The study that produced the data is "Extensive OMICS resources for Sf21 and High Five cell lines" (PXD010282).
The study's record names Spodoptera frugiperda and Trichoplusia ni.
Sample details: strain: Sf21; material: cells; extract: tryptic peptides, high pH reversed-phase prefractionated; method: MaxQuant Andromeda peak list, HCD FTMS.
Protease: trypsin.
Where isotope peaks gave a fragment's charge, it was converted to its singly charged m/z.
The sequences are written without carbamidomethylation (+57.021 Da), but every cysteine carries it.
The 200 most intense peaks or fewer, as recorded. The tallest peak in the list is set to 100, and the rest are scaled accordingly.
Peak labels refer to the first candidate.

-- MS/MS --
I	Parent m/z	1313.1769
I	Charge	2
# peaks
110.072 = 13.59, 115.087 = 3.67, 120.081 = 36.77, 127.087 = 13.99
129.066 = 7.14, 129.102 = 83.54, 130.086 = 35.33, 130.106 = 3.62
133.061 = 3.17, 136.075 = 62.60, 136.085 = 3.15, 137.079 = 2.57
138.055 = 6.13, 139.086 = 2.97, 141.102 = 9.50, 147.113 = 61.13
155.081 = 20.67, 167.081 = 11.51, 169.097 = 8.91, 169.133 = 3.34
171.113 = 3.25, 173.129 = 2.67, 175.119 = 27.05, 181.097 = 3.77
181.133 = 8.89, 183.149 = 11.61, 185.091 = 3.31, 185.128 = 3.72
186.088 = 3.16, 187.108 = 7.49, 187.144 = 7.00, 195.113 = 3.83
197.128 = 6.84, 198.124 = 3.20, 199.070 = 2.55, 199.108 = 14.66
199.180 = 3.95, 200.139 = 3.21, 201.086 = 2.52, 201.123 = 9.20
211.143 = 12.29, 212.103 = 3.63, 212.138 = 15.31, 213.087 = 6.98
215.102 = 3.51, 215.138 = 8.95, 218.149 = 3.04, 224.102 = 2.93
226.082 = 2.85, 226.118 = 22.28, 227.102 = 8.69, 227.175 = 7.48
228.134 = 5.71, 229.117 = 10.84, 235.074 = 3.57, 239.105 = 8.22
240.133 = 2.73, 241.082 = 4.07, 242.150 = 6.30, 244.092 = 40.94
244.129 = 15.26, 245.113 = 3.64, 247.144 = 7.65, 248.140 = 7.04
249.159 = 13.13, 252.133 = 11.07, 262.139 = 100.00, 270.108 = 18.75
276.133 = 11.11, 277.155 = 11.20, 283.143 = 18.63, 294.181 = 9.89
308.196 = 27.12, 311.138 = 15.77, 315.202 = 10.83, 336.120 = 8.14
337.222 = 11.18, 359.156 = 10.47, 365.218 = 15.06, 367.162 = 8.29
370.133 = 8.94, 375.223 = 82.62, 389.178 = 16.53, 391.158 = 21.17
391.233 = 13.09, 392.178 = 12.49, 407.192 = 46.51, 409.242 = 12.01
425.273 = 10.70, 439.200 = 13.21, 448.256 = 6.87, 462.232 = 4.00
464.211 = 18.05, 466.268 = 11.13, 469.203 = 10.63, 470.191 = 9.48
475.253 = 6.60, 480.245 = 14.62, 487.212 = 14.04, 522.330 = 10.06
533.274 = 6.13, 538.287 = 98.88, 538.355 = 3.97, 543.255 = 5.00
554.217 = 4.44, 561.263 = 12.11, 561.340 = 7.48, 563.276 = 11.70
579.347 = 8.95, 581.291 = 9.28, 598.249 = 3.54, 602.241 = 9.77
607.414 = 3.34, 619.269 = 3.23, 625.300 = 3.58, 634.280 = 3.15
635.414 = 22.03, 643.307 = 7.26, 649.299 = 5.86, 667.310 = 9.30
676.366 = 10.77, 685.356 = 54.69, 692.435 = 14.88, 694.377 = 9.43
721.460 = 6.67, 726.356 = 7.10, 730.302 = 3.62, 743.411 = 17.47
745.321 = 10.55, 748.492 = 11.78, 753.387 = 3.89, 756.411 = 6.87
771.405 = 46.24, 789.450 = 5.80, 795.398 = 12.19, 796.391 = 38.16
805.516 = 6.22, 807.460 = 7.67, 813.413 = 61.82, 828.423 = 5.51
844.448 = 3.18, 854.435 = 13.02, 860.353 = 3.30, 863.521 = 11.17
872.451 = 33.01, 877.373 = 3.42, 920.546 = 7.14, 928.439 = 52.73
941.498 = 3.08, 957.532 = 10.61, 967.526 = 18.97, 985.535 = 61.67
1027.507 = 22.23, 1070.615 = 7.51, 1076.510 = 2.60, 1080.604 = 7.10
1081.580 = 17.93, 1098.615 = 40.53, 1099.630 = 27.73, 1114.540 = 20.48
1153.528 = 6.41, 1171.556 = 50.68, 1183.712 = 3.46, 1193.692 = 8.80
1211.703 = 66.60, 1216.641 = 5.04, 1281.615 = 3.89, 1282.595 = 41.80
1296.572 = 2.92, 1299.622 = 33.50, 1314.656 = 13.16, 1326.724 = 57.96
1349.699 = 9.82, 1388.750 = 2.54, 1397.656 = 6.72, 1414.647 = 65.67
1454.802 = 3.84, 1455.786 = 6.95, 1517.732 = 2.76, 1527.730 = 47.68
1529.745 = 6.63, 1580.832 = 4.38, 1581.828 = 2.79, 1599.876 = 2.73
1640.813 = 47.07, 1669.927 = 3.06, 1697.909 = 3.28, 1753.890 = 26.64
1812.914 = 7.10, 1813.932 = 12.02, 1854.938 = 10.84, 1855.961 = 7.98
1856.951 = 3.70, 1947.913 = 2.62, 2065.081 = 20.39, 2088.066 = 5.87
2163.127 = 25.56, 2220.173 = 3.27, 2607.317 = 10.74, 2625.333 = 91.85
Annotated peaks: 147.113: y1 +K, 262.139: y2 +D, 375.223: y3 +L, 538.287: y4 +Y, 685.356: y5 +F, 813.413: y6 +Q, 928.439: y7 +D, 1027.507: y8 +V, 1114.540: y9 +S, 1171.556: y10 +G, 1299.622: y11 +Q, 1414.647: y12 +D, 1527.730: y13 +I, 1640.813: y14 +L, 1753.890: y15 +L, 1854.938: y16 +T, 2065.081: y18 +PL, 1081.580: y19^2 +P, 407.192: b3 +KYD, 464.211: b4 +G, 561.263: b5 +P, 771.405: b7 +PL, 872.451: b8 +T, 985.535: b9 +L, 1098.615: b10 +L, 1211.703: b11 +I, 1326.724: b12 +D, 756.411: b14^2 +QG, 1697.909: b16 +SV, 2088.066: b19 +DQF, 129.102: y1-H2O, 130.086: y1-NH3, 244.129: y2-H2O, 245.113: y2-NH3, 795.398: y6-H2O, 796.391: y6-NH3, 1281.615: y11-H2O, 1282.595: y11-NH3, 389.178: b3-H2O, 543.255: b5-H2O, 753.387: b7-H2O, 854.435: b8-H2O, 967.526: b9-H2O, 1080.604: b10-H2O, 1193.692: b11-H2O, 1580.832: b15-H2O, 533.274: a5, 743.411: a7, 1070.615: a10, 1183.712: a11, 2625.333: p, 127.087: internal GP-CO, 155.081: internal GP, 169.097: internal SV-H2O, 183.149: internal PL-CO, 186.088: internal QG, 187.108: internal SV, 187.144: internal LT-CO, 195.113: internal PP, 197.128: internal LT-H2O, 199.180: internal LL-CO, 201.123: internal ID-CO, 211.143: internal PL, 215.102: internal VD, 215.138: internal LT, 227.175: internal LL, 229.117: internal ID, 244.092: internal DQ, 248.140: internal QF-CO, 249.159: internal YL-CO, 252.133: internal GPP, 270.108: internal DGP, 276.133: internal QF, 277.155: internal YL, 283.143: internal FY-CO, 308.196: internal PPL, 311.138: internal FY, 336.120: internal YDG, 359.156: internal GSVD, 365.218: internal GPPL, 367.162: internal DGPP, 391.158: internal DQF, 392.178: internal YLD, 409.242: internal PPLT, 425.273: internal PLTL, 439.200: internal QFY, 522.330: internal PPLTL, 538.355: internal PLTLL, 635.414: internal PPLTLL, 120.081: imm(F), 136.075: imm(Y), 130.106: y1-H2O iso1, 137.079: imm(Y) iso1, 1581.828: b15-H2O iso1
Proposed sequence: KYDGPPLTLLIDQGSVDQFYLDK (0.99)
Mods: none | Formula: C121H185N27O38 | Theoretical neutral mass: 2624.3374 Da | Precursor error: +0.7 ppm | Bond coverage: 19 of 22